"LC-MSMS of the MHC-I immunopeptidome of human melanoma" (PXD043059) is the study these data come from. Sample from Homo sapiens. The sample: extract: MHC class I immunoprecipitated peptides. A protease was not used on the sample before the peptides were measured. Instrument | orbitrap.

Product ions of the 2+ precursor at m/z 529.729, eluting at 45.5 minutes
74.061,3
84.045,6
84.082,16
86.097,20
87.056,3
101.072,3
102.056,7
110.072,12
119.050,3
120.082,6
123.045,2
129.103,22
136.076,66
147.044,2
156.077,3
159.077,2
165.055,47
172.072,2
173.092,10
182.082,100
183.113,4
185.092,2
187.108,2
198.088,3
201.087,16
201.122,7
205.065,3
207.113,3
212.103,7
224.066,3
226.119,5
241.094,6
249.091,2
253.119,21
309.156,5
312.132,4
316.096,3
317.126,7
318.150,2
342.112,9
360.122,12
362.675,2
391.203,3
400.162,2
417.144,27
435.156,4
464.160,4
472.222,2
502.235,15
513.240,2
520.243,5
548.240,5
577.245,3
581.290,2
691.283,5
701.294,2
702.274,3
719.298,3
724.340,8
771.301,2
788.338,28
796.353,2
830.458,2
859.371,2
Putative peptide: ETM[+15.9949]GINGSAY
Probability correct: 0.99
Modified residues: oxidation on M3
Chemical formula: C43H67N11O18S
Calculated mass: 1057.4386 Da
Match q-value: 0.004
From protein: NPC intracellular cholesterol transporter 1 (NPC1, O15118)
Position in protein: 1067-1076
Organism: Homo sapiens
Observed mass: 1057.443 Da
Labelled peaks: y1 = 182.08, immonium Y = 136.08, b4-H2O = 417.14, y2 = 253.12, immonium L/I = 86.10, b3-H2O = 360.12, a1 = 102.06, immonium E-H2O = 84.05, b5 = 548.24, a5 = 520.24, b4 = 435.16, b7-NH3 = 702.27, immonium N = 87.06, internal M[+15.9949]G = 205.07, immonium T = 74.06, b7 = 719.30, internal TM[+15.9949] = 249.09, internal NG = 172.07, internal SA = 159.08, b7-H2O = 701.29, b9-H2O = 859.37, internal M[+15.9949]GI = 318.15